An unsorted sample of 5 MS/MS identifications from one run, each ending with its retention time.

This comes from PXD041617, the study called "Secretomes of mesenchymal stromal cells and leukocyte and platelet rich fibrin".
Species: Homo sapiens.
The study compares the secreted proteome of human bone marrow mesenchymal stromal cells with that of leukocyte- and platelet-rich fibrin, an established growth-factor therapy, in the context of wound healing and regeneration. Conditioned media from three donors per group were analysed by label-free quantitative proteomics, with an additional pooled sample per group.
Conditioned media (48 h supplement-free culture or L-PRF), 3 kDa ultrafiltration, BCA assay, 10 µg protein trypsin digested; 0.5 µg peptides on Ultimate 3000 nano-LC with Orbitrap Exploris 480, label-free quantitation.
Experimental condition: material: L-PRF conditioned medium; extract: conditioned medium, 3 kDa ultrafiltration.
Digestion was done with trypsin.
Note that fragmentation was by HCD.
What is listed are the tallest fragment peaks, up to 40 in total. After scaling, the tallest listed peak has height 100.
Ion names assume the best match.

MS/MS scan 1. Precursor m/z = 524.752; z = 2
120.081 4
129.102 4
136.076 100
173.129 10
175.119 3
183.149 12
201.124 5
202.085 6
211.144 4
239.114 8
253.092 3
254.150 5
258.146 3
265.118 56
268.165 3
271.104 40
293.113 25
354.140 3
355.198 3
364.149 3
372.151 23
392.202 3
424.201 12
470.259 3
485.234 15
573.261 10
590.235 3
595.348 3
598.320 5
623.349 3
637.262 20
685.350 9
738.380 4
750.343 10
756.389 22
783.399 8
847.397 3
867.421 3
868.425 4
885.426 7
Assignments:
136.08: imm(Y)
265.12: a2
271.10: y2
293.11: b2
372.15: y3
756.39: y7
485.23: y4
173.13: internal SI-CO
685.35: y6
239.11: internal TH
885.43: y8
598.32: y5
201.12: internal SI
738.38: y7-H2O
354.14: y3-H2O
867.42: y8-H2O
253.09: y2-H2O
364.15: b3
Peptide: YEASILTHD
P(correct): 99%
Recorded at 46.3 min

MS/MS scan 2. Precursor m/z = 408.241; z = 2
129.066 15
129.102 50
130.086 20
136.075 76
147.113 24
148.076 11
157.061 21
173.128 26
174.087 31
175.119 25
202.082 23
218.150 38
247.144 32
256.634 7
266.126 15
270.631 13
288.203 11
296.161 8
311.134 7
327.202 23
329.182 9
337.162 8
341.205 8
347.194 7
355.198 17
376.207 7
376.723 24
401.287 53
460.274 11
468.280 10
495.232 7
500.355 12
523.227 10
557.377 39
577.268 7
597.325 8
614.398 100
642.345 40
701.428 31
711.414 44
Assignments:
614.40: y6
401.29: y3
557.38: y5
701.43: y7
174.09: a2
175.12: y1
202.08: b2
327.20: internal GGVL
500.36: y4
288.20: y2
Peptide: NSGGVLLR
P(correct): 99%
Recorded at 31.4 min

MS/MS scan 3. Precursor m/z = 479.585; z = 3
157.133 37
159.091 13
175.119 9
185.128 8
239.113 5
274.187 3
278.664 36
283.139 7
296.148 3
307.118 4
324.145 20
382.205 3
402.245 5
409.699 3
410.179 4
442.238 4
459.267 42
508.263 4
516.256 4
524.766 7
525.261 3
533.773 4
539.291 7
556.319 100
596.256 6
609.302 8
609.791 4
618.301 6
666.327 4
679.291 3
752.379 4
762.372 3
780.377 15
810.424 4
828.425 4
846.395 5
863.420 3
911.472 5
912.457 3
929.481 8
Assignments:
556.32: y5
459.27: y4
157.13: a2
278.66: y5++
324.15: internal WH
780.38: b7
159.09: imm(W)
175.12: y1
185.13: b2
929.48: y9
539.29: y5-NH3
283.14: internal PGQ
524.77: y10-H2O++
618.30: y11-NH3++
911.47: y9-H2O
239.11: internal HT
402.25: y3
508.26: b4
810.42: y8-H2O
410.18: internal HTGN
828.43: y8
442.24: y4-NH3
752.38: a7
533.77: y10++
274.19: y2
863.42: b8-H2O
525.26: y10-NH3++
762.37: b7-H2O
296.15: internal WH-CO
912.46: y9-NH3
382.21: internal PGQV
Peptide: ALWHTGNTPGQVR
P(correct): 99%
Recorded at 33.2 min

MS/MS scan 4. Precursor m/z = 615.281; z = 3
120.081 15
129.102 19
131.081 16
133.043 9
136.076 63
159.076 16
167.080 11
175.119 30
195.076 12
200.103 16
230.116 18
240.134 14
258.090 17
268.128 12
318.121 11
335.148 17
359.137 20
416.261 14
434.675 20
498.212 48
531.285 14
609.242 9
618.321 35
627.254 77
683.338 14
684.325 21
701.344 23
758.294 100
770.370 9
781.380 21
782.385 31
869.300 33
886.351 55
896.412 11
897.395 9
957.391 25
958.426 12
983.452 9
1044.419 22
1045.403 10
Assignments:
758.29: y5
627.25: y4
136.08: imm(Y)
886.35: y6
498.21: y3
175.12: y1
957.39: y7
701.34: b6
1044.42: y8
434.68: y6-H2O++
335.15: y2
159.08: internal SA
131.08: internal SA-CO
200.10: internal AQ
120.08: b2-H2O++
683.34: b6-H2O
240.13: b2-NH3
318.12: y2-NH3
133.04: imm(C(cam))
609.24: y4-H2O
Peptide: QKLESDVSAQMEYC[Carbamidomethyl]R
P(correct): 99%
Recorded at 37.9 min

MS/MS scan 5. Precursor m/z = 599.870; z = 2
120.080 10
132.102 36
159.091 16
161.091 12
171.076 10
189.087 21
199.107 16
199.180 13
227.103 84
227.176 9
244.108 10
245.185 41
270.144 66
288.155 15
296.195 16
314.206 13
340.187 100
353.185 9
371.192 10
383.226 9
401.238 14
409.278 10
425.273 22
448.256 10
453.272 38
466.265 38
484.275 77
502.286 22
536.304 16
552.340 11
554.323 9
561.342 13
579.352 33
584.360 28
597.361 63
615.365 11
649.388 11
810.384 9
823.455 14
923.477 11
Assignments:
340.19: internal IPE
227.10: internal PE
484.28: b5-H2O
270.14: b3-H2O
597.36: b6-H2O
245.19: y2
453.27: internal IPEI
132.10: y1
584.36: y5
502.29: b5
425.27: internal LTIP
189.09: b2
296.20: internal TVL-H2O
199.11: internal PE-CO
288.16: b3
823.46: b8-H2O
401.24: b4
314.21: internal TVL
161.09: a2
615.37: b6
171.08: b2-H2O
383.23: b4-H2O
227.18: y2-H2O
Peptide: STVLTIPEIII
P(correct): 99%
Recorded at 163.3 min